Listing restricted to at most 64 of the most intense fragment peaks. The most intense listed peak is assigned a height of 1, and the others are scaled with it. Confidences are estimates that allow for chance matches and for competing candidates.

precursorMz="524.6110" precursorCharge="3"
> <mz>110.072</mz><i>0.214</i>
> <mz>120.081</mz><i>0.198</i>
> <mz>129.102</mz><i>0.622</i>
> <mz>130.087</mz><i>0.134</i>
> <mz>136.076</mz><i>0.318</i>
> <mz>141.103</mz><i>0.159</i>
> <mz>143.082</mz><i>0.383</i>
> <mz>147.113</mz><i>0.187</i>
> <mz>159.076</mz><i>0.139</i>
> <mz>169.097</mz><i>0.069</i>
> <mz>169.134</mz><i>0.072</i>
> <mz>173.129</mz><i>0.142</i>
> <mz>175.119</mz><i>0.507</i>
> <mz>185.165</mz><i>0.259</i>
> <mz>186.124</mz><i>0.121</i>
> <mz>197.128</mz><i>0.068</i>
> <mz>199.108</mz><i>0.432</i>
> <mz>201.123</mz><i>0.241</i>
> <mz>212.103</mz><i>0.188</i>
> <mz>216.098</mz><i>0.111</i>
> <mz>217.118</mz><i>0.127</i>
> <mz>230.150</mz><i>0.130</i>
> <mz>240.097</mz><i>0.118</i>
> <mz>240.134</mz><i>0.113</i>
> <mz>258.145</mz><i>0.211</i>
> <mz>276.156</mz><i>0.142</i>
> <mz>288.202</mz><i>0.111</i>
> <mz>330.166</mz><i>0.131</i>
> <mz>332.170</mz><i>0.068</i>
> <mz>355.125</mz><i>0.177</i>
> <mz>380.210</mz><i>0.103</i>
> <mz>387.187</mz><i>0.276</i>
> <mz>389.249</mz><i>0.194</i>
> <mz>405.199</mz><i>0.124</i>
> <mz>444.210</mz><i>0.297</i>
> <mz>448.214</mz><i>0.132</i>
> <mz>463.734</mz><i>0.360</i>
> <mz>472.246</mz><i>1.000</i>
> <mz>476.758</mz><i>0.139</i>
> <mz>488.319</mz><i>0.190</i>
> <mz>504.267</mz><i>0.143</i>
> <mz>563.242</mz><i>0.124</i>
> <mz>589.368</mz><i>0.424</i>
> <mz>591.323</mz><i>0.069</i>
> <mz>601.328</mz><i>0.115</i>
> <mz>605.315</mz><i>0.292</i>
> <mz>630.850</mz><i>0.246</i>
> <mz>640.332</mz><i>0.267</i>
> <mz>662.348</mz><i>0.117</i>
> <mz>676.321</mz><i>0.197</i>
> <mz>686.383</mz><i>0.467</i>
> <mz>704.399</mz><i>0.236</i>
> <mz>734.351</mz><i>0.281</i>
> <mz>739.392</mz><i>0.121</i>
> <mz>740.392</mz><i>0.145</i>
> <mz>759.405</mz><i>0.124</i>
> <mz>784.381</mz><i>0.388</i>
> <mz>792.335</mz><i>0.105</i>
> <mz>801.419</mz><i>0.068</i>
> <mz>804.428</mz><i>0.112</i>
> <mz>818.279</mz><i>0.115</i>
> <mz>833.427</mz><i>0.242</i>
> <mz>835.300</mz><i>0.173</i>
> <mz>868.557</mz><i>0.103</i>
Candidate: EKE[+57.0215]PVVVETVEEK (35%); or [+57.0215]-EKEPVVVETVEEK (20%); or EK[+57.0215]EPVVVETVEEK (15%); or E[+57.0215]KEPVVVETVEEK (5%)
These differ only in where the modification sits.
Neutral mass: 1570.811 Da
Interpreted peaks, taking the likeliest candidate: {"129.102": "y1-H2O+", "130.087": "y1-NH3+", "147.113": "y1+", "230.150": "a2+", "240.134": "b2-H2O+", "258.145": "b2+", "276.156": "y2+", "330.166": "int. VET", "387.187": "y3-H2O+", "405.199": "y3+", "444.210": "b3+", "504.267": "y4+", "605.315": "y5+", "640.332": "b5+", "734.351": "y6+", "833.427": "y7+"}

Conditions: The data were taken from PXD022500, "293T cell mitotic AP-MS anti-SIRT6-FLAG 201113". Derived from Homo sapiens. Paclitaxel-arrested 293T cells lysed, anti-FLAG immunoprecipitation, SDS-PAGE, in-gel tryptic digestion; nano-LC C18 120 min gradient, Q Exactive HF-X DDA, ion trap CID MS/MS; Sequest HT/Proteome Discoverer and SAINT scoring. Experimental condition: strain: HEK293T; material: cells; treatment: paclitaxel (mitotic arrest); time: mitosis; medium: DMEM with 10% fetal bovine serum; extract: anti-FLAG immunoprecipitation, in-gel digest. Protein cleavage by trypsin. Which fragmentation method? HCD.